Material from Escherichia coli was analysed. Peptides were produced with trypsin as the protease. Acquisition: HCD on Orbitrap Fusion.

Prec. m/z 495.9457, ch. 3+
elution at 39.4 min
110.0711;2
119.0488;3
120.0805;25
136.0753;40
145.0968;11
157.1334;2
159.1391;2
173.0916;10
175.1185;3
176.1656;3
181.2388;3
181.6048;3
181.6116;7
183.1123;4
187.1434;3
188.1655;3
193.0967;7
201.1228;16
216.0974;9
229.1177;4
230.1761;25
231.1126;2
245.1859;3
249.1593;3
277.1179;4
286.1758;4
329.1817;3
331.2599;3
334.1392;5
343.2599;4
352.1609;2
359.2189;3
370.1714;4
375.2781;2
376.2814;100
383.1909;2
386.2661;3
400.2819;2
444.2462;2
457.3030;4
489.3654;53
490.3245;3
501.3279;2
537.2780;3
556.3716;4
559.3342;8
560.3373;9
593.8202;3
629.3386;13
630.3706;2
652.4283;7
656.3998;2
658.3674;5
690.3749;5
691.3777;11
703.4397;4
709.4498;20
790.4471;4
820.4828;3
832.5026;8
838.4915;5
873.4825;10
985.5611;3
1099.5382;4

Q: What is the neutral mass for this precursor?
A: In daltons, 1484.815, from (m/z − 1.00728) × 3.

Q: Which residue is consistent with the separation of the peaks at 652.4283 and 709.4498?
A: Gap: 57.0215 | Match: glycine (G) | Residue mass: 57.0215

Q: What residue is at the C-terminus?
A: K, that is, lysine.

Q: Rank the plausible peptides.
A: TAISQFEGYIK[+229.1629], 0.99

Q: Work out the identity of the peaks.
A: y1 376.2814; y2 489.3654; imm. Y 136.0753; imm. F 120.0805; y4 709.4498; internal-IS 201.1228; a2 145.0968; b2 173.0916; internal-SQ 216.0974; y3 652.4283; internal-FEG 334.1392; y5 838.4915; internal-FE 277.1179; internal-IS-H2O 183.1123; b3 286.1758; y2²⁺ 245.1859; internal-ISQ 329.1817; y5-H2O 820.4828; y6 985.5611

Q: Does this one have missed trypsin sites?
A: The peptide contains none.

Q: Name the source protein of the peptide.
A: Lon protease (lon, P0A9M0), residues 133 to 143.

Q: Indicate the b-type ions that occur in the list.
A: b2 and b3.